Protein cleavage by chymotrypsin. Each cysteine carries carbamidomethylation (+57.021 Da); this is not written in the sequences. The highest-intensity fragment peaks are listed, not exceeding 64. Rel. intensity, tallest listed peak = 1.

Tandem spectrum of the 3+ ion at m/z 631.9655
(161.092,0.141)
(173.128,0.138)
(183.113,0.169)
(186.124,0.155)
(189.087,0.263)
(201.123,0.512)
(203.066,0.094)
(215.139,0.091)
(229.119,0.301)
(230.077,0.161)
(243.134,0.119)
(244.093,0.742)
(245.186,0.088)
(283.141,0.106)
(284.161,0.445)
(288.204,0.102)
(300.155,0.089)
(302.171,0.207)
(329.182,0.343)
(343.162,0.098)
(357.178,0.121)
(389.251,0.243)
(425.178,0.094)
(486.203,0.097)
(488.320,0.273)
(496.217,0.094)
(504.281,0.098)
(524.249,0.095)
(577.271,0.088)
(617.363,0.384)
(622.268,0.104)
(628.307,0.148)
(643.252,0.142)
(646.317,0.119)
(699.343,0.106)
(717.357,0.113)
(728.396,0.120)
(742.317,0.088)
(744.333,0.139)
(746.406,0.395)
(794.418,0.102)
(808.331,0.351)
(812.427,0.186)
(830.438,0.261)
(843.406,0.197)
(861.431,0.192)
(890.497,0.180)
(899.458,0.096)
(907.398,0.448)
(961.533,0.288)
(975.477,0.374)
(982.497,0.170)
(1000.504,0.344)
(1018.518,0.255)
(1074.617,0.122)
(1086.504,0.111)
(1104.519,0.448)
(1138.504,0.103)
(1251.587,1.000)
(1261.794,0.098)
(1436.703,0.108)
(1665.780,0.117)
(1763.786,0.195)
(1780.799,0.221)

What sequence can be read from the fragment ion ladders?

The precursor, m/z 631.9655 with charge state 3+, has neutral mass 1892.875 Da.

y ions in order from the C-terminus, measured from water plus a proton (19.018):
y2 288.204: +269.186 = a gap, perhaps L/I + R
y3 389.251: +101.047 = T
y4 488.320: +99.069 = V
y5 617.363: +129.043 = E
y6 746.406: +129.043 = E
y7 861.431: +115.025 = D
y8 975.477: +114.046 = N
y9 1104.519: +129.042 = E
y10 1251.587: +147.068 = F
y12 1436.703: +185.116 = a gap, perhaps G + K
y14 1665.780: +229.077 = a gap, perhaps D + N
y15 1780.799: +115.019 = D
Between the last y ion and the whole peptide (MH+): 113.08 = L/I

Starting from a proton (1.007), the b series reads from the N-terminus:
b2 229.119: +228.112 = a gap, perhaps D + L/I, or E + V, or M + P
b3 343.162: +114.043 = N

Given the precursor mass, the b ion at 343.162 and the y ion at 1436.703 break bonds that are 115.02 apart: D

Sequence with mass gaps: LDND<185.116>FENDEEVT<269.186>. Any L could be I.

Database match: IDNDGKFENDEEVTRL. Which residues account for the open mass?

The gap of 185.116 is GK, calculated 185.116.
The gap of 269.186 is RL, calculated 269.185.
Calculated mass 1892.875 Da; observed 1892.875 Da.

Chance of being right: 99%
Fragment assignments: y3-H2O++ 186.124; a2+ 201.123; b2+ 229.119; int DN 230.077; int EN 244.093; y2+ 288.204; b3+ 343.162; y3+ 389.251; y4+ 488.320; y5+ 617.363; y6-H2O+ 728.396; y6+ 746.406; y7+ 861.431; y8+ 975.477; y9-H2O+ 1086.504; y9+ 1104.519; y10+ 1251.587; y12+ 1436.703; y14+ 1665.780; y15-NH3+ 1763.786; y15+ 1780.799